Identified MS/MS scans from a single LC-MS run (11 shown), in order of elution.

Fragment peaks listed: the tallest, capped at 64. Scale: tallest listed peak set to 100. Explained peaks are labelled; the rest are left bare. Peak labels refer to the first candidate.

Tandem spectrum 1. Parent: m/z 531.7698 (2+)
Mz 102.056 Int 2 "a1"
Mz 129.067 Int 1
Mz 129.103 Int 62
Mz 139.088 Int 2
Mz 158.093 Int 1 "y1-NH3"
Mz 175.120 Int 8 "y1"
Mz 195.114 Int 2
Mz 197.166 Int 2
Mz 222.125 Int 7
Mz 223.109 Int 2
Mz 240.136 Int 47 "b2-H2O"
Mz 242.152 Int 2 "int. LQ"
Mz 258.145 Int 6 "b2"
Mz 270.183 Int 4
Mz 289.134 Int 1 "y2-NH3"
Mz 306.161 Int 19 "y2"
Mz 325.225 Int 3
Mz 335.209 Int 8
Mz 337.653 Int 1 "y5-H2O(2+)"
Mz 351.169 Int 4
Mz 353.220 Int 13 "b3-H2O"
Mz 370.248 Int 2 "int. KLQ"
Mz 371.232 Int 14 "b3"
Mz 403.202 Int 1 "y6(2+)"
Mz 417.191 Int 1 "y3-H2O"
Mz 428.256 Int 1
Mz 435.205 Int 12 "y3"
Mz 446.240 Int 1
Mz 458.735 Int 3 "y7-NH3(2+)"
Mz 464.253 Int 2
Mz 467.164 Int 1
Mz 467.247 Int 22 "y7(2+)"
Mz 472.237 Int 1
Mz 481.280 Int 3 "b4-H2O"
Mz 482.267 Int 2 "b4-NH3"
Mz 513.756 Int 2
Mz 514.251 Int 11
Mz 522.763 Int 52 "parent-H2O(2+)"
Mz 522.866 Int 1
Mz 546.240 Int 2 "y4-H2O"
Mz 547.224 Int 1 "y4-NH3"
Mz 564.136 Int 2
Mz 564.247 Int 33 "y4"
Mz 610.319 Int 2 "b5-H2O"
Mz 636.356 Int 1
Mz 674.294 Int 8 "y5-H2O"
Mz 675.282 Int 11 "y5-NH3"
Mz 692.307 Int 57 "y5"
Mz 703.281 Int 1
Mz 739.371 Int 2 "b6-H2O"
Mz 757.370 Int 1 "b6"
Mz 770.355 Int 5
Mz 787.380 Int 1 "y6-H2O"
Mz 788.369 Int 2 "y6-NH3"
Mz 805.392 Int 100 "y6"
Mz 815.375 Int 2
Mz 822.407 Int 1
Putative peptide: EKLQEEMR (prob. 99%)
Mass error: +7.1 ppm | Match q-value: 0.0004

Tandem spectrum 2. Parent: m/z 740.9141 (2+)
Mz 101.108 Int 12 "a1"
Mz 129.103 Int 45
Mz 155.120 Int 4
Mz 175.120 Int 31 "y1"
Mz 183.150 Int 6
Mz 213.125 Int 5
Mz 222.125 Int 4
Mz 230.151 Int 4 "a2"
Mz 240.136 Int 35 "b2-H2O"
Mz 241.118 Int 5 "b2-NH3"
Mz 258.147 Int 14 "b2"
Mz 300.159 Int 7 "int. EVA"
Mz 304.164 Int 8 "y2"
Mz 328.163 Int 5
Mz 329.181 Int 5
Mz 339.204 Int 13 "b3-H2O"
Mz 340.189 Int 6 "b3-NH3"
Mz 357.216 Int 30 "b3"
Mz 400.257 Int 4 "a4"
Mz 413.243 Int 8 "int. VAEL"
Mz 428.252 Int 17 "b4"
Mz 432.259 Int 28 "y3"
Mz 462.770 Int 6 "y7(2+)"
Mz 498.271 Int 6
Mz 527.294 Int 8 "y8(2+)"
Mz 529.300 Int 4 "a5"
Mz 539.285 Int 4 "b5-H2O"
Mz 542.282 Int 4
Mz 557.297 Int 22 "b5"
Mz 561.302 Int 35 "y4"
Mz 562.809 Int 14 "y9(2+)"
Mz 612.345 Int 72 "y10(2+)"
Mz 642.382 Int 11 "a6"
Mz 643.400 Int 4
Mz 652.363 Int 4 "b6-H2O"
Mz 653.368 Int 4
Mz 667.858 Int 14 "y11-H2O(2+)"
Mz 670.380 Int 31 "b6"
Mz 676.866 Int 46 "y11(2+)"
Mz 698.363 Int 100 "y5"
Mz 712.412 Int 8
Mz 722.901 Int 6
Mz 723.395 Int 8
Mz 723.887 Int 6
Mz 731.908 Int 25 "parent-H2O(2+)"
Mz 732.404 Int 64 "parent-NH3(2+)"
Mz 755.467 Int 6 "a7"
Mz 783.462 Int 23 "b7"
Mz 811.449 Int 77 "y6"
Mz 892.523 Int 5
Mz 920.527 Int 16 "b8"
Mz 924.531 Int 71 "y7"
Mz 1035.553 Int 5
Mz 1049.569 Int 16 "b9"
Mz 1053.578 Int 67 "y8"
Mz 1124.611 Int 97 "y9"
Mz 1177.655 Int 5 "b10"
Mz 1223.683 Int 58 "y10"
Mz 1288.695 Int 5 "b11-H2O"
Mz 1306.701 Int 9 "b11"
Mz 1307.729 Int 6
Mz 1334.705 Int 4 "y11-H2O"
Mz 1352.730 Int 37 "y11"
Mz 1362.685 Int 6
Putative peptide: KEVAELLHEKER (prob. 99%)
Mass error: +6.1 ppm | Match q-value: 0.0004

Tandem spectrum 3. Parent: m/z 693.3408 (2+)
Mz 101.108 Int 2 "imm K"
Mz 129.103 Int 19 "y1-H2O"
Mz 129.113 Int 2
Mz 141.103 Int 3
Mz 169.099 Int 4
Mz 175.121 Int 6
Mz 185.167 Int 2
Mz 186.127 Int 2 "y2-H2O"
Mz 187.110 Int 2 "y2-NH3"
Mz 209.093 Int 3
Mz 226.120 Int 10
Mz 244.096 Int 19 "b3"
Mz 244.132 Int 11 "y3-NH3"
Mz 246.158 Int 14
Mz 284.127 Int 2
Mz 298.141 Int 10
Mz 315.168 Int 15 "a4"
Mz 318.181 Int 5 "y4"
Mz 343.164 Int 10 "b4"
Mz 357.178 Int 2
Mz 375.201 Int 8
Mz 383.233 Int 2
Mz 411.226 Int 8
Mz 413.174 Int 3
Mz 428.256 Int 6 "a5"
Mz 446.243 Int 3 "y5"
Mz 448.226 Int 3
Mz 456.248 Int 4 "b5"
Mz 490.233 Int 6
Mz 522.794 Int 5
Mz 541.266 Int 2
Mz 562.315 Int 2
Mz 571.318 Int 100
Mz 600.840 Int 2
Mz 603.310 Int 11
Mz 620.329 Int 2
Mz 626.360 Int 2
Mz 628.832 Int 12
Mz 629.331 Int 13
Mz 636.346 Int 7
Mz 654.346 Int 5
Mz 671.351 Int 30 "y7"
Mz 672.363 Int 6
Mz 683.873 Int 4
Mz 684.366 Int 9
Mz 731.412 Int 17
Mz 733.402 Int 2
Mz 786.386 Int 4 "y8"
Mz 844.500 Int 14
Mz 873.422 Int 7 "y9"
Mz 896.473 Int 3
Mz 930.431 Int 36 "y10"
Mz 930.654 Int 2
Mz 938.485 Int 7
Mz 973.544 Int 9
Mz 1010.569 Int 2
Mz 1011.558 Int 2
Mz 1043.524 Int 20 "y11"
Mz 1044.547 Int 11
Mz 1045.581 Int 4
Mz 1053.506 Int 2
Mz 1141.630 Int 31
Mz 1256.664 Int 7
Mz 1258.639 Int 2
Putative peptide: AGDVLGSDPQQGGGK (prob. 99%)
Mass error: +6.3 ppm | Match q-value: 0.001

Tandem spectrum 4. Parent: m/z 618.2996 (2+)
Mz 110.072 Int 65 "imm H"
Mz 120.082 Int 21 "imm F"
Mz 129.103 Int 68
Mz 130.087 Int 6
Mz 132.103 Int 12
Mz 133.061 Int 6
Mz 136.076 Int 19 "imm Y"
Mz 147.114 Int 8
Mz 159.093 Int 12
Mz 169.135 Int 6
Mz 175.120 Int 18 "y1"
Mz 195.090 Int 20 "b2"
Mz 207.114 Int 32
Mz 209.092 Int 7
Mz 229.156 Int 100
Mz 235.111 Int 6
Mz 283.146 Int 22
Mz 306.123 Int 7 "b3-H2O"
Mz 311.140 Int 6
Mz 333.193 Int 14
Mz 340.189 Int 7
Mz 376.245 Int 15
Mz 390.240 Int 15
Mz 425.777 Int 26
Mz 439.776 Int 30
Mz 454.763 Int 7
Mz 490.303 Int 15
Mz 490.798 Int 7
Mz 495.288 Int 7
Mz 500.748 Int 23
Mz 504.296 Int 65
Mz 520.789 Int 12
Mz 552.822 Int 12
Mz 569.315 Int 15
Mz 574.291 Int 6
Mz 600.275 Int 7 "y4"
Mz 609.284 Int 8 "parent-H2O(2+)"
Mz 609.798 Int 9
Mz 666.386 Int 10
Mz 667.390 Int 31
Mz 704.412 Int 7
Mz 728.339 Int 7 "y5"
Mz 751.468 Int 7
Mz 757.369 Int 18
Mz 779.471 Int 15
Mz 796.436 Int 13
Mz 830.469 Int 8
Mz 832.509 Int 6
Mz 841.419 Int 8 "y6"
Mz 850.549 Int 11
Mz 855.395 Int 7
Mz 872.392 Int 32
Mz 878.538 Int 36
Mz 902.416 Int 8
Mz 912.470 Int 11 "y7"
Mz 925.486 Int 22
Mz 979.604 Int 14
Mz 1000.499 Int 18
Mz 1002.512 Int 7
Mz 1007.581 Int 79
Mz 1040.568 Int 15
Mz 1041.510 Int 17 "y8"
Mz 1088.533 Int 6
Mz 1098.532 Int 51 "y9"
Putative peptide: HGEALQFYDR (prob. 99%)
Mass error: +9.3 ppm | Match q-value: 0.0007

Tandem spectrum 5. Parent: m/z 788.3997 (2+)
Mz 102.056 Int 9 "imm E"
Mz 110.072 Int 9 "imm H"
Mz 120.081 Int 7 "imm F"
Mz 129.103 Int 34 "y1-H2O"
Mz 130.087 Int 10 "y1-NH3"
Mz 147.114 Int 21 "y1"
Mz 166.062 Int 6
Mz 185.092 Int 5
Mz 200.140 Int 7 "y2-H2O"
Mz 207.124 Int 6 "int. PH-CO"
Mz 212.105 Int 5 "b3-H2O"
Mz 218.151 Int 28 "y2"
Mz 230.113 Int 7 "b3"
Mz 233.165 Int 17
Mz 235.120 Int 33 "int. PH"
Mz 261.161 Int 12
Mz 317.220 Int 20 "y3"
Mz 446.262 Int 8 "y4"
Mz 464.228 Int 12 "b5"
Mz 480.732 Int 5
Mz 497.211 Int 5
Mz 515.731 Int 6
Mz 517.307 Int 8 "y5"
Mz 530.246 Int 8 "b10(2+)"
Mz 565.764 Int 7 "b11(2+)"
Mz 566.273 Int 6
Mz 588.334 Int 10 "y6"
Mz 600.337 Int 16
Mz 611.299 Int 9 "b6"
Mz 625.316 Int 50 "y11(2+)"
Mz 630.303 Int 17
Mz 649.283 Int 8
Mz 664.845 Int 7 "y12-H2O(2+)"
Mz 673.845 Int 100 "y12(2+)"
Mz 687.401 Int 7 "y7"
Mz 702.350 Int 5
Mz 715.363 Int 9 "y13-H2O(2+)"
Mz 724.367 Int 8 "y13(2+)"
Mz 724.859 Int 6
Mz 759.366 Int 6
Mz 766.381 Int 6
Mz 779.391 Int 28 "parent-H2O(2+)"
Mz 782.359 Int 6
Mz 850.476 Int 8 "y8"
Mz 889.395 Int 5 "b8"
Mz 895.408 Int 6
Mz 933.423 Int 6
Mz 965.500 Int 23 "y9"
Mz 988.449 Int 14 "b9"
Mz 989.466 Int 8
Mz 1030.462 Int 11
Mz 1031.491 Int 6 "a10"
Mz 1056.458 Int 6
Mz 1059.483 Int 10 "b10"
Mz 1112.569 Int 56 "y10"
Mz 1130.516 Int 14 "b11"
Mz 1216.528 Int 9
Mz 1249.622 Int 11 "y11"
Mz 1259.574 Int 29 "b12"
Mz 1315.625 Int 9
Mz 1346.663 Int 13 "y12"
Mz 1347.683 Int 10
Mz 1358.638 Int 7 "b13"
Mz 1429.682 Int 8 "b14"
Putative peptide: GATPHFDYVAAEVAK (prob. 99%)
Mass error: +7.6 ppm | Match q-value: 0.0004

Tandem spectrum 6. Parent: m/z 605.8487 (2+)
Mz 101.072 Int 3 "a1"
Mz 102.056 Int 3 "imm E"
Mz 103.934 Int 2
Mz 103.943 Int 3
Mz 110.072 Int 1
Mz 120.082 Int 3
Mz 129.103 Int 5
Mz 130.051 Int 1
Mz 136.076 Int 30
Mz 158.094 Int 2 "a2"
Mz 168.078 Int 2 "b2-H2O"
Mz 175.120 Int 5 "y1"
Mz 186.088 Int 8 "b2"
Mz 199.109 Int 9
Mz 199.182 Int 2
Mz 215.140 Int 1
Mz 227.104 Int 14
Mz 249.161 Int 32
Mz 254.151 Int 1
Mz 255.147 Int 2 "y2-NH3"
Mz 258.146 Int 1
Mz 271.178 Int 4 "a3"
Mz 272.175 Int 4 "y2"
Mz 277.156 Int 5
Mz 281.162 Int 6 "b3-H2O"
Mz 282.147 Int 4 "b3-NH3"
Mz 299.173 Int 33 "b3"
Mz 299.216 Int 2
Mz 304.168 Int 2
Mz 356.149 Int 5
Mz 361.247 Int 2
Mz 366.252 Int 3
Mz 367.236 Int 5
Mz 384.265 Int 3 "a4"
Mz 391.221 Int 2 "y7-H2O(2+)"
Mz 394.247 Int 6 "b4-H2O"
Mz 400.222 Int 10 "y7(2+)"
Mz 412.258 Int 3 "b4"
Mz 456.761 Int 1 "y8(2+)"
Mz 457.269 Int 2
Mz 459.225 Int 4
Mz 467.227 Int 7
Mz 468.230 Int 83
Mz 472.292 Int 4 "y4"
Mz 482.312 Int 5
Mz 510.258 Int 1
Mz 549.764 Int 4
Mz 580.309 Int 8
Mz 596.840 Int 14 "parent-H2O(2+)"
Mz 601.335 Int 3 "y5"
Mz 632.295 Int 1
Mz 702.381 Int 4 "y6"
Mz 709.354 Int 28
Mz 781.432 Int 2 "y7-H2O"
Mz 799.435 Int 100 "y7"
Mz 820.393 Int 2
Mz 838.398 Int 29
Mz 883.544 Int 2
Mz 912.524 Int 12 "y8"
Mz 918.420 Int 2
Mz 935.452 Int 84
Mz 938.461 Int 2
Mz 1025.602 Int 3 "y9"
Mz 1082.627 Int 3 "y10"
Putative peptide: QGLIPTESIPR (prob. 99%)
Mass error: +9.2 ppm | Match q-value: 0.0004

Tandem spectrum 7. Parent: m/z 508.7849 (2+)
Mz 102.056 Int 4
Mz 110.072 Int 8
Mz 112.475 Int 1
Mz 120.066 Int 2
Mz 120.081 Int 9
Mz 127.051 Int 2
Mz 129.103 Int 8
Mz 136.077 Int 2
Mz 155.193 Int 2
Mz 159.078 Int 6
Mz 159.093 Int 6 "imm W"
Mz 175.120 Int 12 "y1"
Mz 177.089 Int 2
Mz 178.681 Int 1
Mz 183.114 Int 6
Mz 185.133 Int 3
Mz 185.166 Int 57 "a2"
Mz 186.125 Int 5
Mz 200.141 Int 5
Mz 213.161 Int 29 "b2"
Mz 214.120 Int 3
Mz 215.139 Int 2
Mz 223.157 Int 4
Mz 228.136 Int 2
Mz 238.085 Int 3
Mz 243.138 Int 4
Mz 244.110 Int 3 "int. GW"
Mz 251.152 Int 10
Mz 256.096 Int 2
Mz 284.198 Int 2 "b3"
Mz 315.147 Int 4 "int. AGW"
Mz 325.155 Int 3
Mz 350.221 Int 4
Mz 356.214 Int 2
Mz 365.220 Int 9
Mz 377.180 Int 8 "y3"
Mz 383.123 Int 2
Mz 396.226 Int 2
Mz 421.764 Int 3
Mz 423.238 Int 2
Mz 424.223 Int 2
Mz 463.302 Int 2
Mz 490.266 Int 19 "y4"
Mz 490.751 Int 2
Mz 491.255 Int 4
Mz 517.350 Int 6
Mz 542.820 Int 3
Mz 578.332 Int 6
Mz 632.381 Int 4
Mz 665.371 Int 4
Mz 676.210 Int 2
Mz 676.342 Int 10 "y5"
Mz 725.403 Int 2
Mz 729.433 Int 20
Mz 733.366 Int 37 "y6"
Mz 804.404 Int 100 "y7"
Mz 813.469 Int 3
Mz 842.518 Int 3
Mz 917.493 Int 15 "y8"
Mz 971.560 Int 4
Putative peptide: VLAGWLSDR (prob. 99%)
Mass error: +10.0 ppm | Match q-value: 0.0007

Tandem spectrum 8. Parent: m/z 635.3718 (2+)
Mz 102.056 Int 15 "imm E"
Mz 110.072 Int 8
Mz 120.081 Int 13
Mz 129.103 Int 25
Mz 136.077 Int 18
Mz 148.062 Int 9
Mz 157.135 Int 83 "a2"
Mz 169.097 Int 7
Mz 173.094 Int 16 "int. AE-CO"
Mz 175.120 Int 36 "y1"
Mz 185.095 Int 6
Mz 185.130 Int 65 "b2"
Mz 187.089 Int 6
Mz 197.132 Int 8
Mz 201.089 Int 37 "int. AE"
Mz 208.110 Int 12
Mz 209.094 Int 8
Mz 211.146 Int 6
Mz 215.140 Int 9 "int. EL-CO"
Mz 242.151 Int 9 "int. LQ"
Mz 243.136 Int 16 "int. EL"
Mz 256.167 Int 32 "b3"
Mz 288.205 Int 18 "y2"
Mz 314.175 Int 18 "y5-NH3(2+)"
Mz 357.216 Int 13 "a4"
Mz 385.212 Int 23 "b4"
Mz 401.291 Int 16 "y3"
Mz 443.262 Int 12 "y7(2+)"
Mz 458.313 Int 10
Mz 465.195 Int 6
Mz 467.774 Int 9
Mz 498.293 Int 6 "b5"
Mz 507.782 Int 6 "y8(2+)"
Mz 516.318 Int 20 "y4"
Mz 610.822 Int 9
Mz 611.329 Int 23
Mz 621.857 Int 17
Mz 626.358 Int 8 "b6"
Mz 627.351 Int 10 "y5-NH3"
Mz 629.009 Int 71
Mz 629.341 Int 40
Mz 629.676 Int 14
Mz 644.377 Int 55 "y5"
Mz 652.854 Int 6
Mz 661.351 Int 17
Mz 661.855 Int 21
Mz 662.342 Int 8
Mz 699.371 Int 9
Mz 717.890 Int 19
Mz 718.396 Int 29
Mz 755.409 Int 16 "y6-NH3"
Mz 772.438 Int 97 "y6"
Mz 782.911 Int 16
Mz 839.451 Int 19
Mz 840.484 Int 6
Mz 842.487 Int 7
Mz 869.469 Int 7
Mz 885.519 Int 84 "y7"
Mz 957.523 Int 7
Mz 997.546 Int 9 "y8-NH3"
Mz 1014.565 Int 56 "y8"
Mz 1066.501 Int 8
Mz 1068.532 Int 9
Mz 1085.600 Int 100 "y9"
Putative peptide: ALAELQQDILR (prob. 90%)
Mass error: +15.9 ppm | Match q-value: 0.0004

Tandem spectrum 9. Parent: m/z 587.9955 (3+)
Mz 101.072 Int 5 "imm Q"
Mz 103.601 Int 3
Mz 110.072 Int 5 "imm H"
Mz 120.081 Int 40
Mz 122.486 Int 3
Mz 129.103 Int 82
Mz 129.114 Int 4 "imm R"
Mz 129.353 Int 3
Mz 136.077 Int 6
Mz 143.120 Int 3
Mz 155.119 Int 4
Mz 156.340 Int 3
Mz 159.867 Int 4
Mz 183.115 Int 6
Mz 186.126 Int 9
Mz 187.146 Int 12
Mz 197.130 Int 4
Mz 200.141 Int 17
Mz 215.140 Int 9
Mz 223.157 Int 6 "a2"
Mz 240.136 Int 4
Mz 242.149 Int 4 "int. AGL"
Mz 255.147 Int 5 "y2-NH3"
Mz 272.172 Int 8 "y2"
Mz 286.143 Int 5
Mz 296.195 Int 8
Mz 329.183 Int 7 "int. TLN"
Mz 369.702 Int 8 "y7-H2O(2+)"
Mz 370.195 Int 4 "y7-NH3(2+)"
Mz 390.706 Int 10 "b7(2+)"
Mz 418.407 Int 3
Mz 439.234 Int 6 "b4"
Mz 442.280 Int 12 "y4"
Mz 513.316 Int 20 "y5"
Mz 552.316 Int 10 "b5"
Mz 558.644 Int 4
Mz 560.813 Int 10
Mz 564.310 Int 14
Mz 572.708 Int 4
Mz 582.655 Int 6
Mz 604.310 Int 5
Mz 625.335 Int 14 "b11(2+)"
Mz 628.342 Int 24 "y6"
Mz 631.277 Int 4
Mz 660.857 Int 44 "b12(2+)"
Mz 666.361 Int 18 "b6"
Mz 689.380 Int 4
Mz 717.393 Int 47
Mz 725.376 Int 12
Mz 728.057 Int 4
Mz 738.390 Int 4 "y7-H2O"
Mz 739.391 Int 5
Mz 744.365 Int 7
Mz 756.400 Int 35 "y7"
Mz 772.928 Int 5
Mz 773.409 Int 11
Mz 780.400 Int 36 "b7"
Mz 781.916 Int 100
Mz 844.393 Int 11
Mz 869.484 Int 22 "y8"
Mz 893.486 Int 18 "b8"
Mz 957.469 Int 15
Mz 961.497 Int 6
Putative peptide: HISTLNNLLQDAGLPR (prob. 99%)
Mass error: +6.4 ppm | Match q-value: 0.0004

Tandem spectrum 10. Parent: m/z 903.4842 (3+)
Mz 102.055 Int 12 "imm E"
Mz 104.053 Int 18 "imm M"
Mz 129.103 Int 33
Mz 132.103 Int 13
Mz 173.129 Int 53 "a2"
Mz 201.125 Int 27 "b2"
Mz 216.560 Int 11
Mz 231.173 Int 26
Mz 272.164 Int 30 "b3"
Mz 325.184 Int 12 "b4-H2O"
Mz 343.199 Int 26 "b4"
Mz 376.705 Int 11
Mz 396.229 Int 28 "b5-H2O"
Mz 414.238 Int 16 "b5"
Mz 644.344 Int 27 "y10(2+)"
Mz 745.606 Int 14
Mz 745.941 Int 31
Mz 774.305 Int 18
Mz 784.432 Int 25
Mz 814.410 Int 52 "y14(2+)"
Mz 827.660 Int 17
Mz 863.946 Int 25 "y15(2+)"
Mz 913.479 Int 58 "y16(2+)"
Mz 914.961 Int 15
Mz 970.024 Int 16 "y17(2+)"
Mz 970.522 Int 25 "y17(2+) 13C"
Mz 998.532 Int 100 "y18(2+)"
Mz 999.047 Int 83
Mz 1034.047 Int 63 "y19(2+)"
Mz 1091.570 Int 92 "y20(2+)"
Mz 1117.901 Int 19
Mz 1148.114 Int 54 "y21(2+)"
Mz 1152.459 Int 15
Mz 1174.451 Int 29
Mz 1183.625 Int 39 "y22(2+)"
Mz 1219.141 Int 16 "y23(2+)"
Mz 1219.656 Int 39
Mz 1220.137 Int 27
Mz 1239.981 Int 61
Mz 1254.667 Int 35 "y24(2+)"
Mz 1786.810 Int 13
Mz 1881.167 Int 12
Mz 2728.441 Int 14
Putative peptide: TVAAALDAGLVVPAGDRFNPEQPMLR (prob. 90%)
Mass error: +7.1 ppm | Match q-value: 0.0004

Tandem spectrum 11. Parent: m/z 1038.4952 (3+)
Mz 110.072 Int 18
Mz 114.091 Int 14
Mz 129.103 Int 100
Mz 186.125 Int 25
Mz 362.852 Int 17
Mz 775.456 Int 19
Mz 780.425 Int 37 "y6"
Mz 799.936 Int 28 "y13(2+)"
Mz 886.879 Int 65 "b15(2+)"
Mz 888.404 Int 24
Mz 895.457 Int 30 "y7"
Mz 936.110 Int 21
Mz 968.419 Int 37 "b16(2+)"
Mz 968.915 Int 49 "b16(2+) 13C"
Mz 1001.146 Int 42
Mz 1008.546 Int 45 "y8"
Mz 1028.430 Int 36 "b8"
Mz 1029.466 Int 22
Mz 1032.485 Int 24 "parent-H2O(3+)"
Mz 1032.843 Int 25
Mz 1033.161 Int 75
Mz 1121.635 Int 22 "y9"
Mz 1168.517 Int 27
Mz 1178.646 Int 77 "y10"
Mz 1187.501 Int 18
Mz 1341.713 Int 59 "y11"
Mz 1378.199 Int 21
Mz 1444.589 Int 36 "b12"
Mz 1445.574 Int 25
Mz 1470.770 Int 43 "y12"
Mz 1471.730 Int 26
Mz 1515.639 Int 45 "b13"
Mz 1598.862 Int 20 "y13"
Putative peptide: DTDRDFFMSAEEAKEYGIIDEVLTYR (prob. 90%)
Mass error: +9.7 ppm | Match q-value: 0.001

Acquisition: Taxon: Desulfofundulus sp. TPOSR. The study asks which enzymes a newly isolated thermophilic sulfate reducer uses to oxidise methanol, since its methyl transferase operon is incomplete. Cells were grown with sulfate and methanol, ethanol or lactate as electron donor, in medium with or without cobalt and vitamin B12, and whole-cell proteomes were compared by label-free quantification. Cleaved with trypsin. Data were collected with HCD fragmentation on Orbitrap Exploris 480.